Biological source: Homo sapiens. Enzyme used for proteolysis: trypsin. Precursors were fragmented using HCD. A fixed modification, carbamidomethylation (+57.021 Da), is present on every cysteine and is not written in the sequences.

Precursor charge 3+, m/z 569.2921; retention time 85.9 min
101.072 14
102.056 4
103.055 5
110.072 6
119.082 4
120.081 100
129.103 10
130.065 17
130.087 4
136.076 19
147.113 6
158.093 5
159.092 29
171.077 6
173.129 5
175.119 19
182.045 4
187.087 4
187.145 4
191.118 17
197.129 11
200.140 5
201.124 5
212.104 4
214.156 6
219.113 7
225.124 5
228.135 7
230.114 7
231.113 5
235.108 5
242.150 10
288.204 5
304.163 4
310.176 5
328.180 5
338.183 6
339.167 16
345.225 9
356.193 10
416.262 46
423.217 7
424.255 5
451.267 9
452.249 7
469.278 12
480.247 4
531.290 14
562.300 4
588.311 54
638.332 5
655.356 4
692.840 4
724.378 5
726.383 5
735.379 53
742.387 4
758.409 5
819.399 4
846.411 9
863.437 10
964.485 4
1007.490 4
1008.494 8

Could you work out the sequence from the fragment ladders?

Neutral mass 1704.854 Da (precursor m/z 569.2921, 3+).

We read the y series from the C-terminus, starting from water plus a proton (19.018):
y1 175.119: +156.101 = R
y2 288.204: +113.085 = L/I
y3 345.225: +57.021 = G
y4 416.262: +71.037 = A
y5 531.290: +115.028 = D
y6 588.311: +57.021 = G
y7 735.379: +147.068 = F
y8 863.437: +128.058 = Q
y9 964.485: +101.048 = T
Mass difference, last y ion to MH+: 741.38 = residues left unassigned

b series, N-terminal residue first, counted from a proton (1.007):
b2 242.150: +241.143 = a gap that could be L/I + Q
b3 356.193: +114.043 = N
b4 469.278: +113.085 = L/I
b5 655.356: +186.078 = W
b6 742.387: +87.031 = S

Together the steps give (241.143 Da)NLWSTQFGDAGLR, with each open stretch written as its mass. L = Leu or Ile.

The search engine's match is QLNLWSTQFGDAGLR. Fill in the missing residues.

241.143 = QL (calculated 241.143)
The peptide's calculated mass is 1704.858 Da.

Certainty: confident, 99%
Explained peaks: 120.081 [Imm-F] | 588.311 [y6+] | 735.379 [y7+] | 416.262 [y4+] | 159.092 [Imm-W] | 175.119 [y1+] | 339.167 [b3-NH3+] | 101.072 [a1+] | 531.290 [y5+] | 469.278 [b4+] | 356.193 [b3+] | 863.437 [y8+] | 242.150 [b2+] | 345.225 [y3+] | 451.267 [b4-H2O+] | 846.411 [y8-NH3+] | 230.114 [TQ internal] | 452.249 [b4-NH3+] | 423.217 [y8-H2O++] | 228.135 [LN internal] | 214.156 [a2+] | 338.183 [b3-H2O+] | 225.124 [b2-NH3+] | 638.332 [b5-NH3+] | 200.140 [LN-CO internal] | 158.093 [y1-NH3+] | 288.204 [y2+] | 724.378 [b6-H2O+] | 212.104 [TQ-H2O internal] | 742.387 [b6+] | 655.356 [b5+] | 964.485 [y9+]